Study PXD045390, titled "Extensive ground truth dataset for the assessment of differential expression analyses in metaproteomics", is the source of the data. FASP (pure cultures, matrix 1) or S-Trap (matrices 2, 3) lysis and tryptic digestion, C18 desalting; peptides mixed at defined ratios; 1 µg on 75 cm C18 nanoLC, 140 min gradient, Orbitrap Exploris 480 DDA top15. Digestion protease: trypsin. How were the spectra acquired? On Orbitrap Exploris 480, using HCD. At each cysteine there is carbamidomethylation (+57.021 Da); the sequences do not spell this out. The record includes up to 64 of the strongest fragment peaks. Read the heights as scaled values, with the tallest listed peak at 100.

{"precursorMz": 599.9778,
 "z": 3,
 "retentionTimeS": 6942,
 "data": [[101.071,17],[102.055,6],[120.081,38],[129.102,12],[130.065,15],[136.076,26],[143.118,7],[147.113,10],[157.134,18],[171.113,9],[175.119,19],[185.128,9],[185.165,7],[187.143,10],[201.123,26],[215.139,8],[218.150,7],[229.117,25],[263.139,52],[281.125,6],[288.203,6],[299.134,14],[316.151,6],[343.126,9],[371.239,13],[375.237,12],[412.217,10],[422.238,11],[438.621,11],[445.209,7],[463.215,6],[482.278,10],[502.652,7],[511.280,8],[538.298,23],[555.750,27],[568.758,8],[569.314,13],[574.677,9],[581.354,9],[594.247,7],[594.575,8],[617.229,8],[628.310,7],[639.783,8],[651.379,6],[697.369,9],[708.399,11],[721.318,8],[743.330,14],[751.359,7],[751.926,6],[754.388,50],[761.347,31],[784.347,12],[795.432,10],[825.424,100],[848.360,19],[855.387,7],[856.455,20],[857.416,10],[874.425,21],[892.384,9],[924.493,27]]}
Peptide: VESFPSNLVAGQFGFAK
Estimated confidence: very high
Alternative assignments: none
Modifications: none
Chemical formula: C84H124N20O24
Theoretical neutral mass: 1796.9097 Da
Precursor error: +1.0 ppm
Share of listed intensity explained: 51%
Cleavages seen: 12 of 16
Observed mass: 1796.912 Da
Peak identities:
m/z 825.424: y8
m/z 754.388: y7
m/z 120.081: imm(F)
m/z 761.347: b7
m/z 924.493: y9
m/z 201.123: a2
m/z 229.117: b2
m/z 874.425: b8
m/z 101.071: imm(Q)
m/z 743.330: b7-H2O
m/z 299.134: int PSN
m/z 569.314: y5
m/z 129.102: y1-H2O
m/z 422.238: y4
m/z 147.113: y1
m/z 857.416: b8-NH3
m/z 412.217: int PSNL
m/z 171.113: int VA
m/z 697.369: y6
m/z 143.118: int VA-CO
m/z 445.209: b4-H2O
m/z 218.150: y2
m/z 316.151: b3
m/z 102.055: imm(E)
m/z 463.215: b4
m/z 281.125: int PSN-H2O